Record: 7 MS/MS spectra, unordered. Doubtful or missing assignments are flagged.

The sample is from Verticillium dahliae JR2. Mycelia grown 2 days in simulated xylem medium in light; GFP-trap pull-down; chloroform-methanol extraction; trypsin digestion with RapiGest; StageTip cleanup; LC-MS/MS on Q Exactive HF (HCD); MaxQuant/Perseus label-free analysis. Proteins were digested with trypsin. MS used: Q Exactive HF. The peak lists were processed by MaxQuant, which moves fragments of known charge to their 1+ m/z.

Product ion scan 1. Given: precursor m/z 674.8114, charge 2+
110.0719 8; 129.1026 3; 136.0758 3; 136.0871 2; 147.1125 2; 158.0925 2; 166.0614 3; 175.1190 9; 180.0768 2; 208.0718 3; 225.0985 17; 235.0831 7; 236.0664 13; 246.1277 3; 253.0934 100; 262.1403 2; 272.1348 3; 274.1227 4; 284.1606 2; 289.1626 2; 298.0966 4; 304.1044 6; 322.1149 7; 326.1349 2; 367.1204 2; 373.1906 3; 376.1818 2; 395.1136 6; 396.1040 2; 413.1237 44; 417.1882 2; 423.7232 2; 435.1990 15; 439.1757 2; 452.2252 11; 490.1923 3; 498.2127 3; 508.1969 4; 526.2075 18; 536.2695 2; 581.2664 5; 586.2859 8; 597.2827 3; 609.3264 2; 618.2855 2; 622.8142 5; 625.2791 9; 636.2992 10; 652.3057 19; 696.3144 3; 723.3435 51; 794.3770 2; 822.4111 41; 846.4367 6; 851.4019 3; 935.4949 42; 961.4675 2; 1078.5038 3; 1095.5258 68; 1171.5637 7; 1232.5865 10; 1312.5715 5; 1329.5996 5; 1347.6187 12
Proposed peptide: DHC[+57.0215]LVAAEYNR selected as M+1
Certainty: 0.99
Peak annotations: 110.0719 (H immonium); 136.0758 (Y immonium); 158.0925 (y1-17); 175.1190 (y1); 225.0985 (a2); 235.0831 (b2-18); 246.1277 (internal C[+57.0215]L-28); 253.0934 (b2); 272.1348 (y2-17); 274.1227 (internal C[+57.0215]L); 289.1626 (y2); 298.0966 (internal HC[+57.0215]); 373.1906 (internal C[+57.0215]LV); 395.1136 (b3-18); 413.1237 (b3); 435.1990 (y3-17); 452.2252 (y3); 498.2127 (a4); 508.1969 (b4-18); 526.2075 (b4); 581.2664 (y4); 597.2827 (a5); 625.2791 (b5); 652.3057 (y5); 696.3144 (b6); 723.3435 (y6); 822.4111 (y7); 935.4949 (y8); 1078.5038 (y9-17); 1095.5258 (y9); 1232.5865 (y10); 1347.6187 (precursor)

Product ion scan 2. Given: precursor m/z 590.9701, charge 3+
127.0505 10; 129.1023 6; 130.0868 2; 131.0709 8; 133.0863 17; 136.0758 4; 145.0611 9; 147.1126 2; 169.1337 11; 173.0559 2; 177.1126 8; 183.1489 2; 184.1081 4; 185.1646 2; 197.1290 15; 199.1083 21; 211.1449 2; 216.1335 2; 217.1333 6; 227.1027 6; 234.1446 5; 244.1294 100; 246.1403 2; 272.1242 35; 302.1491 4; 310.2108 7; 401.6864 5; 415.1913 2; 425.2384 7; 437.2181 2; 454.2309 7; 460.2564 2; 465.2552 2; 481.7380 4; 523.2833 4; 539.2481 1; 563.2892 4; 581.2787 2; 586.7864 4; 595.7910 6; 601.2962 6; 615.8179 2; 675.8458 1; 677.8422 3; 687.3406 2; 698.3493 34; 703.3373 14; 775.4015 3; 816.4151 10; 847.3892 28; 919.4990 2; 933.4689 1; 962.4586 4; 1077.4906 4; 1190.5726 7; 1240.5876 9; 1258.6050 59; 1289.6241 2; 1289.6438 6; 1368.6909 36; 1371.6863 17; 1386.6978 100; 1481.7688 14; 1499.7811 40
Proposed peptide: no reliable match

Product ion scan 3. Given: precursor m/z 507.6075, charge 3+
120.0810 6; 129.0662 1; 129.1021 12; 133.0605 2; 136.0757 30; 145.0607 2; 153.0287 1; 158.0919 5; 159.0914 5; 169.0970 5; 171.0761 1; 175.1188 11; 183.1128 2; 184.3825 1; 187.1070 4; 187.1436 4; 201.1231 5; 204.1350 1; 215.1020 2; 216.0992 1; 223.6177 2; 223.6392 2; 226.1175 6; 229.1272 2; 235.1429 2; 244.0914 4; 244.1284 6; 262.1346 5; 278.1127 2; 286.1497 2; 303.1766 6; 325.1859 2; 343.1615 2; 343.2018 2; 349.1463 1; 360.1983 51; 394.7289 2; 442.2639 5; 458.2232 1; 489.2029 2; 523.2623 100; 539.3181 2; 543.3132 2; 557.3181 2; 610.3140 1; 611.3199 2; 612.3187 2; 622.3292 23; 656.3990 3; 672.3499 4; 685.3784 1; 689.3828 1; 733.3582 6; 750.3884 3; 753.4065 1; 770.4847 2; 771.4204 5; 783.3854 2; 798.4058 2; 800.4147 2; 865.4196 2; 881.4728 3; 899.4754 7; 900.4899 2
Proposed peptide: VDKVTLDQVYGGAR
Certainty: 0.99
Peak annotations: 129.0662 (internal GA); 136.0757 (Y immonium); 158.0919 (y1-17); 175.1188 (y1); 183.1128 (internal VT-18); 187.1070 (a2); 201.1231 (internal VT); 215.1020 (b2); 216.0992 (internal DQ-28); 229.1272 (y2-17); 244.0914 (internal DQ); 244.1284 (internal DK); 262.1346 (y5^2); 278.1127 (internal YGG); 286.1497 (y3-17); 303.1766 (y3); 325.1859 (b3-18); 343.1615 (internal DQV); 343.2018 (b3); 360.1983 (y4); 442.2639 (b4); 458.2232 (internal TLDQ); 523.2623 (y5); 543.3132 (b5); 622.3292 (y6); 656.3990 (b6); 733.3582 (y7-17); 750.3884 (y7); 753.4065 (b7-18); 771.4204 (b7); 865.4196 (y8); 881.4728 (b8-18); 899.4754 (b8)

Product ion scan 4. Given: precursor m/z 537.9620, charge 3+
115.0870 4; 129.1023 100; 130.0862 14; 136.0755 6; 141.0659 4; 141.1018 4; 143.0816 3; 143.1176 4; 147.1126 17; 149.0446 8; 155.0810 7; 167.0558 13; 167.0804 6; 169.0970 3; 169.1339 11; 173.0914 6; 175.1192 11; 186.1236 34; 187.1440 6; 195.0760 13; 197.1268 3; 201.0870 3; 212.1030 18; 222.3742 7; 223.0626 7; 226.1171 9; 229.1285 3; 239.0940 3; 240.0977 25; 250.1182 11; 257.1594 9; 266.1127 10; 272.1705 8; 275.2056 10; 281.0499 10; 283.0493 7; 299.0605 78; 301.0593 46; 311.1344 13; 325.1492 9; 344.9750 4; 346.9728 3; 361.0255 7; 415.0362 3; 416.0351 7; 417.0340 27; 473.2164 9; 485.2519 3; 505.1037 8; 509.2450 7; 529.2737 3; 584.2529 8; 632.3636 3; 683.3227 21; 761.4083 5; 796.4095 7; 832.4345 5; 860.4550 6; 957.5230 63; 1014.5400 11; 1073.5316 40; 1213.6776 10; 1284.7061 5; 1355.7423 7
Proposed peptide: no confident match

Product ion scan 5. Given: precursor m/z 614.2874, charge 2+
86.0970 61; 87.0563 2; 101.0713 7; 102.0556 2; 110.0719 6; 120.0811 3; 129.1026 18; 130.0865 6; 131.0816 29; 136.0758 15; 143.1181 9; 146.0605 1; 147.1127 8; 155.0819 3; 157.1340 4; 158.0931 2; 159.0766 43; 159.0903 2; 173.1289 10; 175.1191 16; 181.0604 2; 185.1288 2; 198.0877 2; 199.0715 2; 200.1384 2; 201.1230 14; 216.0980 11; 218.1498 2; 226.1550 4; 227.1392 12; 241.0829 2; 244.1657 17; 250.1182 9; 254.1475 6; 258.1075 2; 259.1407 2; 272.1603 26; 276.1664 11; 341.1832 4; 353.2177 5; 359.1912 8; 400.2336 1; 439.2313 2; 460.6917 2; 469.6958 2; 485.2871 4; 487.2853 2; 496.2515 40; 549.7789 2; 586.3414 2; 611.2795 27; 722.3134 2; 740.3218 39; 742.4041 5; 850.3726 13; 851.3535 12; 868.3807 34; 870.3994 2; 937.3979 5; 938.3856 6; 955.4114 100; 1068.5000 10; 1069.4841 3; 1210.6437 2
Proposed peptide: SALSQEDGYTR selected as M+1
Certainty: 0.99
Peak annotations: 86.0970 (L/I immonium); 101.0713 (Q immonium); 102.0556 (E immonium); 131.0816 (a2); 136.0758 (Y immonium); 157.1340 (internal AL-28); 158.0931 (y1-17); 159.0766 (b2); 173.1289 (internal LS-28); 175.1191 (y1); 185.1288 (internal AL); 198.0877 (internal SQ-18); 201.1230 (internal LS); 216.0980 (internal SQ); 244.1657 (a3); 254.1475 (b3-18); 258.1075 (internal QE); 259.1407 (y2-17); 272.1603 (b3); 276.1664 (y2); 341.1832 (b4-18); 359.1912 (b4); 439.2313 (y3); 469.6958 (y8-17^2); 496.2515 (y4); 611.2795 (y5); 722.3134 (y6-18); 740.3218 (y6); 850.3726 (y7-18); 851.3535 (y7-17); 868.3807 (y7); 937.3979 (y8-18); 938.3856 (y8-17); 955.4114 (y8); 1068.5000 (y9)

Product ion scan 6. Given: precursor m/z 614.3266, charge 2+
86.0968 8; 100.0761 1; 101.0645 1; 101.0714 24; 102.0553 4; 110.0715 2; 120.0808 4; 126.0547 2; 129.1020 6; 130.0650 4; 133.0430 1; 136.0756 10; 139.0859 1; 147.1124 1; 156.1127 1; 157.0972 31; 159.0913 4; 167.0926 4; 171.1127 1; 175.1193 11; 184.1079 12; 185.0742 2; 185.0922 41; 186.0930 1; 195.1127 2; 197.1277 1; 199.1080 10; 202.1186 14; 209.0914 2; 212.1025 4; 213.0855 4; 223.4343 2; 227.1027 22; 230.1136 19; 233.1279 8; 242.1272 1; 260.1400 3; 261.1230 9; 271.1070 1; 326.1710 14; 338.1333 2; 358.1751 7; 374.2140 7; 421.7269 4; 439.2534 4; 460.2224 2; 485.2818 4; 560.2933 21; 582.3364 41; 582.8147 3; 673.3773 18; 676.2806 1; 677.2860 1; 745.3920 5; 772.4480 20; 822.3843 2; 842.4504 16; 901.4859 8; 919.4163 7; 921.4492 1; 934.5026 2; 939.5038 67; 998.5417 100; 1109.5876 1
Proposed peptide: WTPPYPPVNR selected as M+1
Certainty: 0.90
Peak annotations: 136.0756 (Y immonium); 159.0913 (W immonium); 175.1193 (y1); 260.1400 (a2); 358.1751 (internal PPY); 421.7269 (y7^2); 485.2818 (y4); 582.3364 (y5); 745.3920 (y6); 842.4504 (y7); 939.5038 (y8)

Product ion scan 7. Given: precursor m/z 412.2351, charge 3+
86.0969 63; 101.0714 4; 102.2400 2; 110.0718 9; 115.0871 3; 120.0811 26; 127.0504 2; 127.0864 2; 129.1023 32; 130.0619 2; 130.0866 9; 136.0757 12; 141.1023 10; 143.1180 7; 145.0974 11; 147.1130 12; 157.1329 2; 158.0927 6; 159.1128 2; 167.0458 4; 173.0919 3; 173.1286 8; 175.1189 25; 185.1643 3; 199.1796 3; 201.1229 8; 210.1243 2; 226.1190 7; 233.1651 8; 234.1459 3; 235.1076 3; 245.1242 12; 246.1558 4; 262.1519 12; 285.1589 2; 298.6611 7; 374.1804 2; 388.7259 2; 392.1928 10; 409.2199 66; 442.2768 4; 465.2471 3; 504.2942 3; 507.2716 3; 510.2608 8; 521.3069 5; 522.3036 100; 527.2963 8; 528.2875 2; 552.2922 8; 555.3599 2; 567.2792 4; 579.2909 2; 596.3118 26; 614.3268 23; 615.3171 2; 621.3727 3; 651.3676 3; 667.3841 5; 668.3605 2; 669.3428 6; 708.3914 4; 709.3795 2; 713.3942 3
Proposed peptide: [+57.0215]-KGLGNSVIFSR
Certainty: 0.35
Alternative assignments: something else, 0.65
Peak annotations: 86.0969 (L/I immonium); 120.0811 (F immonium); 158.0927 (y1-17); 175.1189 (y1); 226.1190 (b2-17); 235.1076 (internal FS); 245.1242 (y2-17); 262.1519 (y2); 298.6611 (b6-18^2); 392.1928 (y3-17); 409.2199 (y3); 504.2942 (y4-18); 522.3036 (y4); 527.2963 (b5); 596.3118 (b6-18); 614.3268 (b6); 621.3727 (y5); 713.3942 (b7)